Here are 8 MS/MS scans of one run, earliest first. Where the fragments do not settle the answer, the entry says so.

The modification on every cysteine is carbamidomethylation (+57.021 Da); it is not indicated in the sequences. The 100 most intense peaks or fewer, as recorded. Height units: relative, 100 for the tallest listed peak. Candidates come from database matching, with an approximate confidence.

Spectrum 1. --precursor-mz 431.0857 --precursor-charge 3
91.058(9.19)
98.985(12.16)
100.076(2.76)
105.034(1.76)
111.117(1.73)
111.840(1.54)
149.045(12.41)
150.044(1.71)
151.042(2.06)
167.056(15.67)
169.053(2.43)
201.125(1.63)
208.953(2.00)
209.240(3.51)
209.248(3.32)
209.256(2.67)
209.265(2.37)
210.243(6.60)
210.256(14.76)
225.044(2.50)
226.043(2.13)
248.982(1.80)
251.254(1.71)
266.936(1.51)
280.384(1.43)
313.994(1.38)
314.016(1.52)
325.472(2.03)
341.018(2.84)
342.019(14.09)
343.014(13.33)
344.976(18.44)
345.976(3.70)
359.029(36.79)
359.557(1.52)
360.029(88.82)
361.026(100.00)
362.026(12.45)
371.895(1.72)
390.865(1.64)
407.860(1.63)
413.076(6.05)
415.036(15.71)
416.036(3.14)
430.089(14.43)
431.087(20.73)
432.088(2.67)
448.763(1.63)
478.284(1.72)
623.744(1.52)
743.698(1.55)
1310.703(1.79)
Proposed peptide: no reliable match
Neutral mass: 1290.235 Da

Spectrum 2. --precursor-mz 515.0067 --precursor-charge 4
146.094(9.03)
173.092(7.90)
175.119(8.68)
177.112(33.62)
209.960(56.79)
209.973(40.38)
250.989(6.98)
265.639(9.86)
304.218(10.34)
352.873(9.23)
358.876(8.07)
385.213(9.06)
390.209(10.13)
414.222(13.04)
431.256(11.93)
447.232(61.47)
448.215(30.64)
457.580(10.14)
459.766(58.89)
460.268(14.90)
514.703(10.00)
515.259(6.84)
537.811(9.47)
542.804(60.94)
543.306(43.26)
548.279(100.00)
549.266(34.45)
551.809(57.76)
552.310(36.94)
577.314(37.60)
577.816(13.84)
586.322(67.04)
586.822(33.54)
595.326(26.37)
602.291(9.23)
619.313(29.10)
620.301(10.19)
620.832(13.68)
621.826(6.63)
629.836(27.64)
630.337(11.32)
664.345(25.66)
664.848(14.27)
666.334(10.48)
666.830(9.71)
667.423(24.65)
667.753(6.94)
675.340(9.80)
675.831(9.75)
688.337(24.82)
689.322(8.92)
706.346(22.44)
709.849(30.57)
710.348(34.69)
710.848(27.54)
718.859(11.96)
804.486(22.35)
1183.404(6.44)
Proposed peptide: unidentified
Neutral mass: 2055.998 Da
Some peaks fit a peptide that may have been co-isolated: RVLGQLHGGPSSCSATGTNR, 4+, precursor 514.51. Ions: y1+ 175.12, y3+ 390.21, y4+ 447.23, y5+ 548.28, y6+ 619.31, b6+ 667.42, y7+ 706.35, b7+ 804.49

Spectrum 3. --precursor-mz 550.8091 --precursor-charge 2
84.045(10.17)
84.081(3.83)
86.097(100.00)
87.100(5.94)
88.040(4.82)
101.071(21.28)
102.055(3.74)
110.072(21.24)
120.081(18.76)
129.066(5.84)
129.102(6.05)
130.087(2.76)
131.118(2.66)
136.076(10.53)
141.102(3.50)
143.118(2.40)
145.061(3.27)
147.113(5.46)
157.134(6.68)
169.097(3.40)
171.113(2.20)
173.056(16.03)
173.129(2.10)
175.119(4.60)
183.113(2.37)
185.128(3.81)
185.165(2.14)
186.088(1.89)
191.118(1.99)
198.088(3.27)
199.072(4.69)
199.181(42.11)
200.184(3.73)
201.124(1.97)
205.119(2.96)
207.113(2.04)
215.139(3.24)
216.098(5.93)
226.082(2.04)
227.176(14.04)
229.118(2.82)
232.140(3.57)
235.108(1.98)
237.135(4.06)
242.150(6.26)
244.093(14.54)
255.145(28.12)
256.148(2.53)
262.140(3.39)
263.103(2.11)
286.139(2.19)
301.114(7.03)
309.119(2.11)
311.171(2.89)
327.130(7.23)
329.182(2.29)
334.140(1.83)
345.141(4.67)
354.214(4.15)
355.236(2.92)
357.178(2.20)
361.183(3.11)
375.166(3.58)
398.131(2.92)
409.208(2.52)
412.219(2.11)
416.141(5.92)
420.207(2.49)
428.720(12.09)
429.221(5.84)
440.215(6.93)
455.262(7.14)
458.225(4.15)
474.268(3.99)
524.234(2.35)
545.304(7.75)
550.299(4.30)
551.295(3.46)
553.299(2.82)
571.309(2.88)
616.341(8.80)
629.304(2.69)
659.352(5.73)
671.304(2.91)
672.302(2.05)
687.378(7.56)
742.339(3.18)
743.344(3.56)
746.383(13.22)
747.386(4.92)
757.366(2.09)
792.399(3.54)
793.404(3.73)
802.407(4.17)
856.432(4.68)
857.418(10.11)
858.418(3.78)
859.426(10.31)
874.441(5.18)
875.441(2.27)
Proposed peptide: no peptide assigned
Neutral mass: 1099.604 Da
Some peaks fit a peptide that may have been co-isolated: LQVHAGDALAFDFDK, 3+, precursor 549.61. Ions: y1+ 147.11, b2+ 242.15, y2+ 262.14, y3+ 409.21, y4+ 524.23, y5+ 671.30, y6+ 742.34, b8+ 792.40

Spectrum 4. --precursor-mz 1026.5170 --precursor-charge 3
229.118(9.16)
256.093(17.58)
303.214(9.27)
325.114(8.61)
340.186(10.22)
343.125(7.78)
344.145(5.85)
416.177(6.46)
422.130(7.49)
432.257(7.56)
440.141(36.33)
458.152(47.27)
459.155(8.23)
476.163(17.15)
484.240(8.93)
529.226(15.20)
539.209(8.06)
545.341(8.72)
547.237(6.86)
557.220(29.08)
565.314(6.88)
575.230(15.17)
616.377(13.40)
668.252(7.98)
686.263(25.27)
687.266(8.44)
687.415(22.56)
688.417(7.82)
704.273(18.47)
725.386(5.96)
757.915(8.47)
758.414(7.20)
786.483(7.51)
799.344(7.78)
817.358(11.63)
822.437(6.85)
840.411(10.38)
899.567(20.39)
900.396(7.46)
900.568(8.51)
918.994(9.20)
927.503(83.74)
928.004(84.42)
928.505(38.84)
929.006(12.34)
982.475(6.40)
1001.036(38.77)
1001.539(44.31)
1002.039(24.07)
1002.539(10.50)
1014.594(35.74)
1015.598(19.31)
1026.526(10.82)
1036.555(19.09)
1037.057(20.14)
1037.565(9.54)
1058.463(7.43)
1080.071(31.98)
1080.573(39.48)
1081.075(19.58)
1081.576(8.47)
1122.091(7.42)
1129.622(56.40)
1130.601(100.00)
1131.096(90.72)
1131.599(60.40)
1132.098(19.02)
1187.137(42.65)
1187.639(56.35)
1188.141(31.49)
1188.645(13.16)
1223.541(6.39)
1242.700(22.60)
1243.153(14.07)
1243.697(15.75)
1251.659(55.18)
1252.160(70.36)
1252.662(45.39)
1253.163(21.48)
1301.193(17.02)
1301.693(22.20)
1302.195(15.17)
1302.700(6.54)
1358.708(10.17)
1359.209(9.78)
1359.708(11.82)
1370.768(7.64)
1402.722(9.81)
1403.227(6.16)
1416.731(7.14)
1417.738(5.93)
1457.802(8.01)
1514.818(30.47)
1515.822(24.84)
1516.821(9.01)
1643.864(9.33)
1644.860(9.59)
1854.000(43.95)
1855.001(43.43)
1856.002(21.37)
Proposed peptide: no confident match
Neutral mass: 3076.529 Da

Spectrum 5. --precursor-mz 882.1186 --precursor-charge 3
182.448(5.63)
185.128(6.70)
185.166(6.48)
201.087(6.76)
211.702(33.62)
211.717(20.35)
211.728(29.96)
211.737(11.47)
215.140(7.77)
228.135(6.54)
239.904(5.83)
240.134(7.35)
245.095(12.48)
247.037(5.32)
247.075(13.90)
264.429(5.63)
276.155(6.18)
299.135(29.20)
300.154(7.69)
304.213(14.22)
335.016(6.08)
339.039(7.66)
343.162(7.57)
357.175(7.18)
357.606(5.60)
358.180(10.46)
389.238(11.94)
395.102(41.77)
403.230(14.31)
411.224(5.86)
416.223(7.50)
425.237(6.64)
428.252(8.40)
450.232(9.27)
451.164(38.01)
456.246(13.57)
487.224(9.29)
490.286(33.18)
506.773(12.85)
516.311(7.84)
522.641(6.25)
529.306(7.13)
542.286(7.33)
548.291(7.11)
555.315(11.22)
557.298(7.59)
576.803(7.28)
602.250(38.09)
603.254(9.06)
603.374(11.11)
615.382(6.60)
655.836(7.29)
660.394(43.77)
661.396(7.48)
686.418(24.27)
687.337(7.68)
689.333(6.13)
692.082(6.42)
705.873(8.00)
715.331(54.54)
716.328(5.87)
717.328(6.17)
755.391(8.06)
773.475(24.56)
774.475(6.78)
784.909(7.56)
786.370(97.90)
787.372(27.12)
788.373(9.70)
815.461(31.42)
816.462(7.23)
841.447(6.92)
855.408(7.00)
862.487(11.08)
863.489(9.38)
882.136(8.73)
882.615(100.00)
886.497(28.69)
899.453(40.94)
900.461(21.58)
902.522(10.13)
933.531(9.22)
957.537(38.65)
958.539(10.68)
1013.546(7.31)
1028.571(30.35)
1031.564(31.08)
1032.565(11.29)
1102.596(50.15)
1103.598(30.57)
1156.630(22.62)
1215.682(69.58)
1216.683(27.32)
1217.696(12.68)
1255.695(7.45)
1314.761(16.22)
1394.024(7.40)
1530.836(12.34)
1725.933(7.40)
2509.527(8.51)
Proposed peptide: GGDLLVAEDGSFVEVQAAAEAVLEVR
Certainty: near certain
Error: -2.0 ppm | Neutral mass: 2643.334 Da
Identified fragments: y3+ 403.23, y4+ 516.31, y5+ 615.38, y6+ 686.42, y7+ 815.46, y8+ 886.50, y9+ 957.54, y10+ 1028.57, y11+ 1156.63, y12+ 1255.70, b4+ 343.16, b5+ 456.25, b6+ 555.32, b8+ 755.39, a5+ 428.25, y7+ 13C 816.46, y9+ 13C 958.54

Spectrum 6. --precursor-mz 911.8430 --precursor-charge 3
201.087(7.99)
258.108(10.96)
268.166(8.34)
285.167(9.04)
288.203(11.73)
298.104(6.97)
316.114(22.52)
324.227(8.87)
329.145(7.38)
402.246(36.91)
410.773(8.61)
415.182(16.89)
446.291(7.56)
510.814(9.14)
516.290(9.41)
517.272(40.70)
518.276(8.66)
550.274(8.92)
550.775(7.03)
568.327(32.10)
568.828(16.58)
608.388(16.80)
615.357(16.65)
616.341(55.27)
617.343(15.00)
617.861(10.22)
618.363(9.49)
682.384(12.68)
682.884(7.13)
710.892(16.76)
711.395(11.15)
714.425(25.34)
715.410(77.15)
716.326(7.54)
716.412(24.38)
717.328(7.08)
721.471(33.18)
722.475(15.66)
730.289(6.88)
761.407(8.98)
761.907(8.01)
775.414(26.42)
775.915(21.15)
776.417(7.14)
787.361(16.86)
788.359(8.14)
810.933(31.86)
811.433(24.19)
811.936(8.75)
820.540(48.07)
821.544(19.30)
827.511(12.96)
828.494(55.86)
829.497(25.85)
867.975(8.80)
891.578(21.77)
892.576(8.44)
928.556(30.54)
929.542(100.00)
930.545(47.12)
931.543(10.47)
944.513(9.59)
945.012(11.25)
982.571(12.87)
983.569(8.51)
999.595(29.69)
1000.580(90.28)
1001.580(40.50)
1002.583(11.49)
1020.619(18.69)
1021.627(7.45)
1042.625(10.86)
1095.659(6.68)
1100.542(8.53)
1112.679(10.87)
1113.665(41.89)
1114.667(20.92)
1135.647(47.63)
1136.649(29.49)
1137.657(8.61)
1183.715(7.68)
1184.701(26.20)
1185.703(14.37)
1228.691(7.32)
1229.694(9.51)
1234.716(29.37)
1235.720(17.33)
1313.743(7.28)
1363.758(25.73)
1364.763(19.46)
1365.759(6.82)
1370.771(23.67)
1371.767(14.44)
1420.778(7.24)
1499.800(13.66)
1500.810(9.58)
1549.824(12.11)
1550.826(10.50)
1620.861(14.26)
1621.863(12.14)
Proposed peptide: no reliable match
Neutral mass: 2732.507 Da

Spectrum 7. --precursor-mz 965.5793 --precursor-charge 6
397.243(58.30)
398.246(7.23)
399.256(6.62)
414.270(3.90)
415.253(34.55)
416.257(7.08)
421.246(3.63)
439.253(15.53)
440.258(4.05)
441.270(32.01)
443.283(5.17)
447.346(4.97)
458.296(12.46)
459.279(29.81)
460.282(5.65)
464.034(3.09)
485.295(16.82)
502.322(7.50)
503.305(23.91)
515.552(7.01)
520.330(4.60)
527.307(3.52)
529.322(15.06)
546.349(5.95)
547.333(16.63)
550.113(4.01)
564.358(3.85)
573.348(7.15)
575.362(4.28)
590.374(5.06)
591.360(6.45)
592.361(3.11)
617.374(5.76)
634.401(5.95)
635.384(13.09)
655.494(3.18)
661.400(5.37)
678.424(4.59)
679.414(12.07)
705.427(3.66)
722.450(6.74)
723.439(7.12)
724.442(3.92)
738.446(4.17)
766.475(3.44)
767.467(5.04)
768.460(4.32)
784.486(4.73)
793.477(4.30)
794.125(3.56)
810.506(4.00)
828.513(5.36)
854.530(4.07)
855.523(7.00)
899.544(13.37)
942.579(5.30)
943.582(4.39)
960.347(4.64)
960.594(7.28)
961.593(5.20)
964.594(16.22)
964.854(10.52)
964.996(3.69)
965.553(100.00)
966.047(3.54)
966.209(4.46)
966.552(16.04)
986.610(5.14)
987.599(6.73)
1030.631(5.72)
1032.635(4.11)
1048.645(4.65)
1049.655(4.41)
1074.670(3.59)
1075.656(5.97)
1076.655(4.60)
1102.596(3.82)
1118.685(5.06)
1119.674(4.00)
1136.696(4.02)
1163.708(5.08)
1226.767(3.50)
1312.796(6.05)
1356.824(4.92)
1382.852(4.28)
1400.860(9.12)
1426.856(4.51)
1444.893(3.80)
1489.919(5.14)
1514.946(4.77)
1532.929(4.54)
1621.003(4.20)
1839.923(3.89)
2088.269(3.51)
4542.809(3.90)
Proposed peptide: no confident match
Neutral mass: 5787.432 Da

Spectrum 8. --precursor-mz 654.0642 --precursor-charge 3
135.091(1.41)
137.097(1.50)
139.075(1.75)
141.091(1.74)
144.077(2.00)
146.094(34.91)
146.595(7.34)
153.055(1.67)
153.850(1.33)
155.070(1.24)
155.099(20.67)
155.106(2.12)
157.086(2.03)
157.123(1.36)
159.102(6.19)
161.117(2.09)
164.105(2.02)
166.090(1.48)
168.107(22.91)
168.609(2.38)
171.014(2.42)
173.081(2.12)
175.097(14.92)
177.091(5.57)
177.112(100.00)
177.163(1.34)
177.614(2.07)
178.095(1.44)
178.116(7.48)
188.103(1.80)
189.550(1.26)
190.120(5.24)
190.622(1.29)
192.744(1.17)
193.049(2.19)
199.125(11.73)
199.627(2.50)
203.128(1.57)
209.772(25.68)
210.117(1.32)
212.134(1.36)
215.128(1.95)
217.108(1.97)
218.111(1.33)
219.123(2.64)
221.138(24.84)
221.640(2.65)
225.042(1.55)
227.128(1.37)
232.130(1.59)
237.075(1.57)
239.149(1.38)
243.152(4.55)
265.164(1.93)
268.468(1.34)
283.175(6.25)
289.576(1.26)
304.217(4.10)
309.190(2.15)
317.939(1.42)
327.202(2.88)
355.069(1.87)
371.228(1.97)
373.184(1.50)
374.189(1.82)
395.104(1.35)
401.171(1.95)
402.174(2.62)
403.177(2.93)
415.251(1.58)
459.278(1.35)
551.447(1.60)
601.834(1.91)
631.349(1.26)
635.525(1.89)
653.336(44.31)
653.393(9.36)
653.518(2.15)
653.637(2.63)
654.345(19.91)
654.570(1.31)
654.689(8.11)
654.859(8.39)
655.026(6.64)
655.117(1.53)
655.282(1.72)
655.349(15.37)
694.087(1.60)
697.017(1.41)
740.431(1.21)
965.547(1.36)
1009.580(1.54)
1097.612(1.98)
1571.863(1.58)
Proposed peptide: unknown
Neutral mass: 1959.171 Da

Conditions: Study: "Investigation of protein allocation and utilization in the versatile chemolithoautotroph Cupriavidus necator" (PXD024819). The sample analysed here came from Cupriavidus necator H16. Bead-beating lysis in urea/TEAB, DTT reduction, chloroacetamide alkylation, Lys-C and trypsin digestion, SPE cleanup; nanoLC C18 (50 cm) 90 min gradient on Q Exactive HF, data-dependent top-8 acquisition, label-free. The sample: strain: H16 (DSM 428); genome: GCA_000009285.2; material: whole cells; setting: chemostat steady state; medium: minimal medium, ammonium limitation (fructose carbon source); dilution rate: 0.25 per hour. Proteins were cut into peptides with trypsin. The peptide ions were fragmented by HCD; the mass spectrometer was Q Exactive HF.